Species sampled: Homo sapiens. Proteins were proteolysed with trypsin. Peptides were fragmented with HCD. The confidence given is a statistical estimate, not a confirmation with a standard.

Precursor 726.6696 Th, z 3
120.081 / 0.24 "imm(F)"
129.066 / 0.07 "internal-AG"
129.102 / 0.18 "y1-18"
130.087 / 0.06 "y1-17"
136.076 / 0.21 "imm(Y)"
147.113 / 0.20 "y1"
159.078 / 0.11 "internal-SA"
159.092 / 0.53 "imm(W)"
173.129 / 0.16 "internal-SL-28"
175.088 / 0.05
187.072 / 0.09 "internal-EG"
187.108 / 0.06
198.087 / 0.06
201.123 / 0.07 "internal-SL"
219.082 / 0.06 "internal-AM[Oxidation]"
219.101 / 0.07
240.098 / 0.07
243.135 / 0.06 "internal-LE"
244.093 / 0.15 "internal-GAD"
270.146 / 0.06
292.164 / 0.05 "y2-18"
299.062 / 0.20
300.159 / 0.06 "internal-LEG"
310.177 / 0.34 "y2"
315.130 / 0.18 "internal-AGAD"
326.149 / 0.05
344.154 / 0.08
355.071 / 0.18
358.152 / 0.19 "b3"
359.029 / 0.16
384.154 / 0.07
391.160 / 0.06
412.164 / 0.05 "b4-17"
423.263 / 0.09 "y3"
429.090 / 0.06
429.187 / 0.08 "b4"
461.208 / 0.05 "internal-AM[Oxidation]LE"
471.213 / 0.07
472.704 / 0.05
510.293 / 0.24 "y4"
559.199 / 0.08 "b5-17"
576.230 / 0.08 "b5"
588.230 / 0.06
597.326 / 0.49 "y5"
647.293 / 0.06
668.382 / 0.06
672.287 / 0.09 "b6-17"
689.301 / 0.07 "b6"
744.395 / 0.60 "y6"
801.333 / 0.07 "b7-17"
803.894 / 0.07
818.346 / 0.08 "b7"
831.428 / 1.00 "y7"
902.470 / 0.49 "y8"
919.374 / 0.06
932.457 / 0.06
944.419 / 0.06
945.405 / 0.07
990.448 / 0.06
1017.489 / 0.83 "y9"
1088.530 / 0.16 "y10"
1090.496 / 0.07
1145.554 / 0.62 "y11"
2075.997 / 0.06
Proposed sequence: GNWAM[Oxidation]LEGSAGADASFSSLYK - 0.99
PTMs: oxidation on M5; Molecular formula: C95H140N24O33S; Precursor mass error: +6.2 ppm; Share of listed intensity explained: 80%; Protein: tRNA (guanine-N(7)-)-methyltransferase non-catalytic subunit WDR4 (WDR4, P57081); Location: 342-362; Protein's organism: Homo sapiens; Observed mass: 2176.987 Da